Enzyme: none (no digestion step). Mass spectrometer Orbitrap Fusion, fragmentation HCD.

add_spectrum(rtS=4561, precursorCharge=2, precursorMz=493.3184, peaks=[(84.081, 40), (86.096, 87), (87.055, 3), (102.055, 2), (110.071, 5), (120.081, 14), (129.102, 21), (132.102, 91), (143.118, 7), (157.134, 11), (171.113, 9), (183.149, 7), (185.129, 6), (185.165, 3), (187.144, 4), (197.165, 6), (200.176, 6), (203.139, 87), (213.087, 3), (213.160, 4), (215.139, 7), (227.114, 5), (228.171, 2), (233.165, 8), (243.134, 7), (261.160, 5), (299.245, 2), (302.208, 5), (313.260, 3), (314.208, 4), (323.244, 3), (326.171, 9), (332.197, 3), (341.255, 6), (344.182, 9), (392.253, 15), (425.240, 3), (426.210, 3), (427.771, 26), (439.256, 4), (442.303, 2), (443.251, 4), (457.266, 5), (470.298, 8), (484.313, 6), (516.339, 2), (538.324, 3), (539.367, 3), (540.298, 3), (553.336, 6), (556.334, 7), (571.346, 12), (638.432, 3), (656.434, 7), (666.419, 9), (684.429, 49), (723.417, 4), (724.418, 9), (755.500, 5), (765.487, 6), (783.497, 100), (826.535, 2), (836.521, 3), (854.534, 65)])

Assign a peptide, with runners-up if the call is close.
KVLETLVAL
Probability: 99%
Next best: nothing close

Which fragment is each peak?
Imm-K-NH3	84.081
Imm-L/I	86.096
Imm-E	102.055
y1	132.102
internal-VA-CO	143.118
internal-VA	171.113
y2-H2O	185.129
internal-VL-CO	185.165
internal-TL-CO	187.144
a2	200.176
y2	203.139
internal-VL	213.160
internal-TL	215.139
b2	228.171
internal-LE	243.134
y3	302.208
a3	313.260
internal-TLV	314.208
b3-H2O	323.244
internal-LET-H2O	326.171
b3	341.255
internal-LET	344.182
b7^2+	392.253
b8^2+	427.771
a4	442.303
internal-VLET	443.251
internal-LETL	457.266
b4	470.298
p-H2O^2+	484.313
y5	516.339
b5-H2O	553.336
b5	571.346
a6	656.434
b6-H2O	666.419
b6	684.429
a7	755.500
b7-H2O	765.487
b7	783.497
a8	826.535
b8-H2O	836.521
b8	854.534

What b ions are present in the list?
b2, b3, b4, b5, b6, b7 and b8.

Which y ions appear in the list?
y1, y2, y3 and y5.

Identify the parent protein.
HEAT repeat-containing protein 5B (HEATR5B, Q9P2D3), residues 1957 to 1965.